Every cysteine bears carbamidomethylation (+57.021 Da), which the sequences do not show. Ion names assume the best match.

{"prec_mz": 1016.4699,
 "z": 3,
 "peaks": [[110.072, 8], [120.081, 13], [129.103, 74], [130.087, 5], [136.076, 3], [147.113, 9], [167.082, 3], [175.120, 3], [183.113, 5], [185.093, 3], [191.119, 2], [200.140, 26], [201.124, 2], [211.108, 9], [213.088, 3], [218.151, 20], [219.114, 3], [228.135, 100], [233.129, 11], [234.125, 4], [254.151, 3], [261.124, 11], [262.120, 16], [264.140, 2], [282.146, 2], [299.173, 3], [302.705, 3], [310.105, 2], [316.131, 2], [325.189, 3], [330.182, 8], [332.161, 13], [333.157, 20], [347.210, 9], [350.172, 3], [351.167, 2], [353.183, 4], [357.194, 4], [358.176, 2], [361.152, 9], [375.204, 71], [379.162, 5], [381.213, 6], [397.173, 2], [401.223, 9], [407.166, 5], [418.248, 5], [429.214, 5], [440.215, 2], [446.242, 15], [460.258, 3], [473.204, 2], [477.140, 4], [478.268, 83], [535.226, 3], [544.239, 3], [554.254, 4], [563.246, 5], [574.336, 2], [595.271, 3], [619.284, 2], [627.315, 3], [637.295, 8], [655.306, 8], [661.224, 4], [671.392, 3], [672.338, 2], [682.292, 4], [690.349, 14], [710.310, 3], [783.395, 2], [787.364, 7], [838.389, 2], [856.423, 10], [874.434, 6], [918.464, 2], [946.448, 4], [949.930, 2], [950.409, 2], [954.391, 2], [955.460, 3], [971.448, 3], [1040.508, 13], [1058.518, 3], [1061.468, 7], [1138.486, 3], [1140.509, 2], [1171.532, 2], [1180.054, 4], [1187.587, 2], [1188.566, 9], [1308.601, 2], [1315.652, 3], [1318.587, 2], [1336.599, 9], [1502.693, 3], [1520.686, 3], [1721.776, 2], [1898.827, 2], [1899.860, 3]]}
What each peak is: 147.11 = y1 +K, 218.15 = y2 +A, 381.21 = y3 +Y, 478.27 = y4 +P, 690.35 = y6 +PD, 874.43 = y8 +PS, 1138.49 = y10 +PS(+79.97), 228.14 = b2 +IN, 375.20 = b3 +F, 446.24 = b4 +A, 574.34 = b5 +K, 671.39 = b6 +P, 955.46 = b19²⁺, 129.10 = y1-H2O, 130.09 = y1-NH3, 201.12 = y2-NH3, 460.26 = y4-H2O, 672.34 = y6-H2O, 856.42 = y8-H2O, 1040.51 = y10-H3PO4, 1187.59 = y11-H3PO4, 211.11 = b2-NH3, 357.19 = b3-H2O, 358.18 = b3-NH3, 429.21 = b4-NH3, 200.14 = a2, 347.21 = a3, 418.25 = a4, 167.08 = internal PS-H2O, 185.09 = internal PS, 191.12 = internal FA-CO, 213.09 = internal PD, 219.11 = internal FA, 233.13 = internal PY-CO, 234.13 = internal NF-CO, 261.12 = internal PY, 262.12 = internal NF, 264.14 = internal PPS-H2O, 282.15 = internal PPS, 332.16 = internal PYA, 333.16 = internal NFA, 353.18 = internal PPSA, 397.17 = internal PSPD, 407.17 = internal PGHD, 440.22 = internal PPSAS, 473.20 = internal PDPY, 535.23 = internal PGHDGA, 544.24 = internal PDPYA, 554.25 = internal PPSASN, 661.22 = internal PS(+79.97)PSPD, 110.07 = H immonium, 120.08 = F immonium, 136.08 = Y immonium
Suggested sequence: INFAKPPSASNTPGHDGAFPS(+79.97)PSPDPYAK
Conf.: 0.70
Lower-ranked matches: INFAKPPSASNTPGHDGAFPSPS(+79.97)PDPYAK [0.25]
Positional isomers that this scan does not fully resolve.
Neutral mass: 3046.388 Da

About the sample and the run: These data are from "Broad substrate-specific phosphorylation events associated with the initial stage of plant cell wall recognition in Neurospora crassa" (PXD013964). The sample was sourced from Neurospora crassa. Recorded for this sample: strain: FGSC 2489; genotype: wild type; medium: Vogel's salts, pre-grown on 2% sucrose; treatment: cellobiose; dose: 0.5%; time: 2 minute; extract: IMAC phosphopeptide enrichment. MS/MS acquired on Q Exactive.